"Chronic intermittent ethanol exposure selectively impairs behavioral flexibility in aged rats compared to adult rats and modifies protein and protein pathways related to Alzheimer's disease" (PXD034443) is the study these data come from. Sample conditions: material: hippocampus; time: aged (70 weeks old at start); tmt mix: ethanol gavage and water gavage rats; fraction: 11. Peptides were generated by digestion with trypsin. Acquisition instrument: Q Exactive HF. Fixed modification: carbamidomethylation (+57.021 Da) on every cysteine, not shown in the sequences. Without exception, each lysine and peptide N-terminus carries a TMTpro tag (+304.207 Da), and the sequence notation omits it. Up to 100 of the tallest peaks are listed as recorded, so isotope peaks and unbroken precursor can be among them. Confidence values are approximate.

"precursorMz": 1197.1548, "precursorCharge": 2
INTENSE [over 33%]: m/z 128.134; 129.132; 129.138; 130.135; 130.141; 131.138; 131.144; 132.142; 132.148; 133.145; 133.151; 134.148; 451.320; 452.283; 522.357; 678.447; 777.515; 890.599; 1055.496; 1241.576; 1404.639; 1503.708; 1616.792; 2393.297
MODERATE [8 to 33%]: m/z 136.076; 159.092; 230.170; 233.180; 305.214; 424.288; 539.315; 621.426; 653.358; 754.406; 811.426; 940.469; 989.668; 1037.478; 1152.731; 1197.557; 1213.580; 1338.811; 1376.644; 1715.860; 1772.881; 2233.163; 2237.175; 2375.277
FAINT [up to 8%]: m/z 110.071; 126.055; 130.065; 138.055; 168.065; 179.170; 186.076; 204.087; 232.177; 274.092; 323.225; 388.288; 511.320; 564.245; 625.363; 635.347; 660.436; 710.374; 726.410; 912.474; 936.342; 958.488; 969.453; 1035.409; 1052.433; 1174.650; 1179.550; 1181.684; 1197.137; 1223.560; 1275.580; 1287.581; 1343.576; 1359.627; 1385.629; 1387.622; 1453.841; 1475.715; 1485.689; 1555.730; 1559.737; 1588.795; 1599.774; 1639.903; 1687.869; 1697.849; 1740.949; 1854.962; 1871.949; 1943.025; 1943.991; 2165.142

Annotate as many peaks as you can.
b7 1055.496
precursor 2393.297
y4 678.447
reporter ion 131.138
reporter ion 132.142
reporter ion 128.134
reporter ion 132.148
reporter ion 134.148
reporter ion 130.141
reporter ion 129.132
b9 1404.639
reporter ion 130.135
reporter ion 129.138
reporter ion 133.145
b10 1503.708
reporter ion 131.144
reporter ion 133.151
b8 1241.576
y2 522.357
y6 890.599
y1 451.320
y5 777.515
b11 1616.792
b1 452.283
b12 1715.860
b6 940.469
y7 989.668
b3 653.358
y9 1338.811
b4 754.406
a8 1213.580
y8 1152.731
intact tag 305.214
y3 621.426
a9 1376.644
b2 539.315
W immonium 159.092
a1 424.288
b13 1772.881
b7-H2O 1037.478
b5 811.426
Y immonium 136.076
b10-H2O 1485.689
b14 1871.949
b9-NH3 1387.622
a4 726.410
b11-NH3 1599.774
y10 1453.841
a6 912.474
a10 1475.715
b8-H2O 1223.560
y12 1639.903
a11 1588.795
a3 625.363
y13 1740.949
b12-H2O 1697.849
DWYV internal 564.245
a12 1687.869
y4-H2O 660.436
b3-H2O 635.347
a2 511.320

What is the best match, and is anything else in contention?
FSNTGEDWYVLVGVAK - 99%

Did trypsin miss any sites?
Zero.

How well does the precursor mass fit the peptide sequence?
Theoretical m/z 1197.1535; mass error +1.1 ppm.

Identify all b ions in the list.
b1, b2, b3, b4, b5, b6, b7, b8, b9, b10, b11, b12, b13 and b14.